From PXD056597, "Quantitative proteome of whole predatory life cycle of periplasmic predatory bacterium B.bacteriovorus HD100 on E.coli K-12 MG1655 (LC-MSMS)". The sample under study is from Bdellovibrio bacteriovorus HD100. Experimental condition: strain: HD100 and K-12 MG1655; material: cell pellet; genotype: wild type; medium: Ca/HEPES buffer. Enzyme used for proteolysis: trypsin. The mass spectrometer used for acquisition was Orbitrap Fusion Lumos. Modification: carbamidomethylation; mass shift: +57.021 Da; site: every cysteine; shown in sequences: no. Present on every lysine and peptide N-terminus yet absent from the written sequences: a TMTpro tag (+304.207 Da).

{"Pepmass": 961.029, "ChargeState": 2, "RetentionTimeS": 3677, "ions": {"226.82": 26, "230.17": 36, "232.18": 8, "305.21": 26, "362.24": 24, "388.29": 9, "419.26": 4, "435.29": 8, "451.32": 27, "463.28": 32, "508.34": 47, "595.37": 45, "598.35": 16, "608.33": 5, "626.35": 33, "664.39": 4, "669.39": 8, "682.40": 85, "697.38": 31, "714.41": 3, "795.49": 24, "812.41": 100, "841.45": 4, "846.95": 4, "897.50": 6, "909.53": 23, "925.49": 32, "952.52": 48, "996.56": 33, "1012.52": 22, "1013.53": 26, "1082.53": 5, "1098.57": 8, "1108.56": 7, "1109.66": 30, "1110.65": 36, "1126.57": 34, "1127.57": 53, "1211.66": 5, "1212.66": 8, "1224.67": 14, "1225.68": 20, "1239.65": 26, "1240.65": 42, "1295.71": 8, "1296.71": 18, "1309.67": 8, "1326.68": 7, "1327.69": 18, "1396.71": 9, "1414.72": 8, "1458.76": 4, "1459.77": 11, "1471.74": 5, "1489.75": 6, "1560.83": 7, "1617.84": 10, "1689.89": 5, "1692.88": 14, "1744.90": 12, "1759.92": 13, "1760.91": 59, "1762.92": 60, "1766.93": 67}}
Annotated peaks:
- 451.32: y(1) +K
- 508.34: y(2) +G
- 595.37: y(3) +S
- 682.40: y(4) +S
- 795.49: y(5) +I
- 909.53: y(6) +N
- 996.56: y(7) +S
- 1224.67: y(9) +DL
- 1295.71: y(10) +A
- 1458.76: y(11) +Y
- 362.24: b(1) +G
- 463.28: b(2) +T
- 626.35: b(3) +Y
- 697.38: b(4) +A
- 812.41: b(5) +D
- 925.49: b(6) +L
- 1012.52: b(7) +S
- 1126.57: b(8) +N
- 1239.65: b(9) +I
- 1326.68: b(10) +S
- 664.39: y(4)-H2O
- 608.33: b(3)-H2O
- 1108.56: b(8)-H2O
- 435.29: a(2)
- 598.35: a(3)
- 669.39: a(4)
- 897.50: a(6)
- 1098.57: a(8)
- 1211.66: a(9)
- 305.21: tag ion
- 1013.53: b(7) isotope
- 1225.68: y(9) isotope
Candidate sequences:
  GTYADLSNISSGK (firm, 99%)
Elemental formula: C71[13C]14H139N17[15N]4O28; Calculated monoisotopic mass: 1920.0450 Da; Share of listed intensity explained: 55%; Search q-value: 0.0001; Source protein: Probable cytosol aminopeptidase (pepA, Q6MH10); Location: 427-439; Observed mass: 1920.043 Da; Order not shown by the fragments: none